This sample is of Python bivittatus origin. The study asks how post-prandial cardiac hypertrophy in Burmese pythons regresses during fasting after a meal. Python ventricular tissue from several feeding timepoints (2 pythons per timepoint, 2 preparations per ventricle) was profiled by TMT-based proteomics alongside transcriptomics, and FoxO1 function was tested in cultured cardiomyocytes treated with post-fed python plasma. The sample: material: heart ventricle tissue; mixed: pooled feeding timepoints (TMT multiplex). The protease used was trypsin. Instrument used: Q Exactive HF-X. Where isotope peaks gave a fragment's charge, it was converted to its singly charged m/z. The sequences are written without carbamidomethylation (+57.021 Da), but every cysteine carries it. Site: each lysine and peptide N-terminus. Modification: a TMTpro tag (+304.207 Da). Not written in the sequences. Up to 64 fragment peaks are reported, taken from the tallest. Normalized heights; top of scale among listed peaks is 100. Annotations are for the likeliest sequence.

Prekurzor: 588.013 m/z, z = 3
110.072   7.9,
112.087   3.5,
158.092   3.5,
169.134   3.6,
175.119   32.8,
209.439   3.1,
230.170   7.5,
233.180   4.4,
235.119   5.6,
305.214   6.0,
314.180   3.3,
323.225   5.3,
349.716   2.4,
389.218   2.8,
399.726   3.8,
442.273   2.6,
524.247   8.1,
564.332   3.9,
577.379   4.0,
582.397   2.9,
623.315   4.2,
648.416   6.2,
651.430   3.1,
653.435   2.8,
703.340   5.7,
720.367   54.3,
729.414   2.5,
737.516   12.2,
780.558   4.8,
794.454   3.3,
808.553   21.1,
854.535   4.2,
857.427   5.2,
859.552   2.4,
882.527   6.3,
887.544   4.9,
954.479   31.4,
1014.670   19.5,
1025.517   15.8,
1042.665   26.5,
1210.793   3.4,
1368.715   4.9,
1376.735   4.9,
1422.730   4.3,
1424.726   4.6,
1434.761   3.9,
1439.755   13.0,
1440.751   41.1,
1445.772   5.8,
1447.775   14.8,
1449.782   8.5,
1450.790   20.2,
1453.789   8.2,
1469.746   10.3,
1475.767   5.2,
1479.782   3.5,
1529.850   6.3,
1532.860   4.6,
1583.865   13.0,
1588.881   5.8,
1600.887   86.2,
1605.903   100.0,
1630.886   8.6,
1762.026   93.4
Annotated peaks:
110.072  imm. H
112.087  imm. R-NH3
158.092  y1-NH3
175.119  y1
305.214  tag ion
524.247  y4
623.315  y5
703.340  y6-NH3
720.367  y6
737.516  b1
780.558  a2
794.454  b9²⁺
808.553  b2
857.427  y7
954.479  y8
1014.670  a4
1025.517  y9
1042.665  b4
1762.026  p
Proposed peptide: KAPHPVGYER
Confidence in the match: 0.99
PTMs: only the fixed ones | Elemental formula: C68[13C]14H130N18[15N]4O20 | Explained intensity: 43% | Bonds covered: 7 of 9 | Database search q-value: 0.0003 | Neutral mass: 1761.017 Da | Order taken from the database: G7-E9